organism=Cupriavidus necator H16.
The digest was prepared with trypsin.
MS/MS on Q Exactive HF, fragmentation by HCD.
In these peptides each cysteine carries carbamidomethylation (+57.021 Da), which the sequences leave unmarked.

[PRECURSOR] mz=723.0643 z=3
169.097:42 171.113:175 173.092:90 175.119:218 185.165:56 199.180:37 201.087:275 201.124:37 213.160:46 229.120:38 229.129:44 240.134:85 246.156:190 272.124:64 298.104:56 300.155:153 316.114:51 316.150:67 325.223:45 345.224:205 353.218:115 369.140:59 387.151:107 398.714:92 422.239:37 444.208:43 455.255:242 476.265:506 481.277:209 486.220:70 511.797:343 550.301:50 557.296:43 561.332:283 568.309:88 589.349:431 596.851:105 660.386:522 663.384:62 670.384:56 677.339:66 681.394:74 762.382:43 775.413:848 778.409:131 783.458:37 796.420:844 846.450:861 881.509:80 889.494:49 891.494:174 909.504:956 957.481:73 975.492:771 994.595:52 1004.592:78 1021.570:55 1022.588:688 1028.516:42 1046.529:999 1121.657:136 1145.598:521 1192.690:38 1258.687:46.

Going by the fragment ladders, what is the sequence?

The neutral mass of the precursor (m/z 723.0643, 3+) is 2166.171 Da.

y series, C-terminal end first, starting from the mass of water plus a proton (19.018):
y1 175.119: +156.101 = R
y2 246.156: +71.037 = A
y3 345.224: +99.068 = V
y4 476.265: +131.041 = M
y5 589.349: +113.084 = L/I
y6 660.386: +71.037 = A
y7 775.413: +115.027 = D
y8 846.450: +71.037 = A
y9 975.492: +129.042 = E
y10 1046.529: +71.037 = A
y11 1145.598: +99.069 = V
y12 1258.687: +113.089 = L/I
The gap from the last y ion to the whole peptide (MH+) is 908.49, which corresponds to a gap, not read here

We read the b series from the N-terminus, starting from a proton (1.007):
b2 169.097: +168.090 = a gap (could be A + P, in either order)
b3 240.134: +71.037 = A
b4 353.218: +113.084 = L/I
b5 481.277: +128.059 = Q
b6 568.309: +87.032 = S
b7 681.394: +113.085 = L/I
b8 796.420: +115.026 = D
b9 909.504: +113.084 = L/I
b10 1022.588: +113.084 = L/I
b11 1121.657: +99.069 = V
b12 1192.690: +71.033 = A

So far the sequence reads [168.090]ALQSLDLLVAEADALMVAR, with masses in place of the unread parts. L = Leu or Ile.

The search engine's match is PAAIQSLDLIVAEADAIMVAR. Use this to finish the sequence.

168.090 = PA (calculated 168.090)
The whole peptide comes to 2166.172 Da, against 2166.171 measured.

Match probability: 0.99
Peak annotations:
m/z 175.119: y1
m/z 246.156: y2
m/z 345.224: y3
m/z 476.265: y4
m/z 589.349: y5
m/z 660.386: y6
m/z 775.413: y7
m/z 846.450: y8
m/z 975.492: y9
m/z 1046.529: y10
m/z 1145.598: y11
m/z 1258.687: y12
m/z 169.097: b2
m/z 240.134: b3
m/z 353.218: b4
m/z 481.277: b5
m/z 568.309: b6
m/z 681.394: b7
m/z 796.420: b8
m/z 909.504: b9
m/z 1022.588: b10
m/z 1121.657: b11
m/z 1192.690: b12
m/z 229.129: y2-17
m/z 957.481: y9-18
m/z 1028.516: y10-18
m/z 550.301: b6-18
m/z 663.384: b7-18
m/z 778.409: b8-18
m/z 891.494: b9-18
m/z 325.223: a4
m/z 881.509: a9
m/z 994.595: a10
m/z 171.113: int VA
m/z 173.092: int AE-28
m/z 185.165: int IV-28
m/z 201.087: int AE
m/z 201.124: int SL
m/z 213.160: int IV
m/z 229.120: int LD
m/z 272.124: int AEA
m/z 298.104: int EAD-18
m/z 300.155: int VAE
m/z 316.114: int EAD
m/z 316.150: int SLD
m/z 387.151: int AEAD
m/z 444.208: int QSLD